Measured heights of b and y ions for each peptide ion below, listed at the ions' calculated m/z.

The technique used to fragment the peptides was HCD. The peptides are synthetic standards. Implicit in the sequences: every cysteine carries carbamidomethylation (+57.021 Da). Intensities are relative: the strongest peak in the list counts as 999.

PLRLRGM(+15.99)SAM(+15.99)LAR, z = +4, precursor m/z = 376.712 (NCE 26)
123.582 3 y(2)++
175.119 256 y(1)
180.124 33 y(3)++
211.144 4 b(2)
231.822 2 b(6)+++
246.156 754 y(2)
253.641 62 y(4)++
280.834 177 b(7)+++
289.160 4 y(5)++
309.845 501 b(8)+++
318.719 14 b(5)++
333.524 167 b(9)+++
347.230 16 b(6)++
359.240 999 y(3)
367.245 6 b(3)
382.535 33 b(10)+++
420.747 95 b(7)++
431.901 2 y(11)+++
464.263 734 b(8)++
469.595 118 y(12)+++
499.782 834 b(9)++
506.276 274 y(4)
573.300 204 b(10)++
577.313 3 y(5)
629.842 7 b(11)++

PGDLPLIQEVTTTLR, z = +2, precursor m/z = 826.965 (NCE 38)
155.081 88 b(2)
175.119 219 y(1)
270.108 999 b(3)
383.193 145 b(4)
480.245 72 b(5)
591.346 75 y(5)
593.329 52 b(6)
690.414 106 y(6)
819.457 146 y(7)
947.516 289 y(8)
1060.600 176 y(9)
1173.684 106 y(10)
1270.737 624 y(11)

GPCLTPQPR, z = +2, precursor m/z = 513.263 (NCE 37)
155.081 460 b(2)
175.119 343 y(1)
272.172 208 y(2)
315.112 481 b(3)
428.196 296 b(4)
484.753 80 y(8)++
497.283 999 y(4)
529.244 49 b(5)
598.331 716 y(5)
711.415 583 y(6)
871.445 562 y(7)

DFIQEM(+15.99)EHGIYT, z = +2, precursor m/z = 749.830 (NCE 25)
120.066 70 y(1)
263.103 999 b(2)
283.129 771 y(2)
376.187 312 b(3)
396.213 3 y(3)
453.234 4 y(4)
504.245 58 b(4)
523.716 2 b(8)++
552.227 45 b(9)++
562.240 85 y(9)++
590.293 51 y(5)
608.769 90 b(10)++
618.782 181 y(10)++
633.288 50 b(5)
690.300 48 b(11)++
692.316 8 y(11)++
719.336 39 y(6)
780.323 15 b(6)
866.371 94 y(7)
909.366 8 b(7)
995.414 207 y(8)
1046.425 20 b(8)
1103.446 70 b(9)
1123.472 292 y(9)
1216.530 429 b(10)
1236.557 104 y(10)
1379.594 27 b(11)

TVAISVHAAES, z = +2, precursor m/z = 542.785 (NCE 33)
106.050 84 y(1)
201.123 999 b(2)
235.092 20 y(2)
272.160 423 b(3)
306.130 2 y(3)
385.245 15 b(4)
390.224 3 b(8)++
407.209 11 y(8)++
472.277 9 b(5)
490.264 27 b(10)++
514.226 293 y(5)
571.345 3 b(6)
613.294 54 y(6)
700.326 195 y(7)
813.410 106 y(8)
850.478 15 b(9)
884.447 448 y(9)
979.521 12 b(10)
983.516 8 y(10)

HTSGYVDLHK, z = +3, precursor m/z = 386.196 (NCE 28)
147.113 138 y(1)
199.132 181 y(3)++
239.114 184 b(2)
284.172 418 y(2)
306.179 185 y(5)++
383.167 630 b(4)
397.256 338 y(3)
512.283 965 y(4)
546.231 999 b(5)
611.351 238 y(5)

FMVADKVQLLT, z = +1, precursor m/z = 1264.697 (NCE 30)
279.116 500 b(2)
378.185 395 b(3)
449.222 225 b(4)
564.249 303 b(5)
692.344 374 b(6)
701.456 85 y(6)
791.412 999 b(7)
816.483 32 y(7)
887.520 51 y(8)
919.471 479 b(8)
1032.555 500 b(9)
1117.629 45 y(10)
1145.639 312 b(10)